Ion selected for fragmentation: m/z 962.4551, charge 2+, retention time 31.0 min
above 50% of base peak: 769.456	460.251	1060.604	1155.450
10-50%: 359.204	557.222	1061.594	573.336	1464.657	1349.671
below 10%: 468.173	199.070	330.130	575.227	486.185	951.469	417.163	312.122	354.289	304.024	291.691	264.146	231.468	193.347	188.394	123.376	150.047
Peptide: [Acetyl]-ASESSASSDGPHPVITPSR
Match probability: 90%
Elemental formula: C79H126N24O32; Calculated mass: 1922.8970 Da; Protein: Mucin-20 (MUC20, Q8N307); Residues the ladder does not order: A1-E3, S5-A6, S7-D9, G10-H12, P13-V14, P17-R19
Identified fragments: b3-H2O = 312.122, b3 = 330.130, y3 = 359.204, b4 = 417.163, y4 = 460.251, b5-H2O = 486.185, b6-H2O = 557.222, y5 = 573.336, b6 = 575.227, y7 = 769.456, y10 = 1060.604, b12 = 1155.450, y13 = 1349.671, b15 = 1464.657

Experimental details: Organism(s): Homo sapiens. Proteins were cut into peptides with trypsin. MS/MS fragmentation: HCD.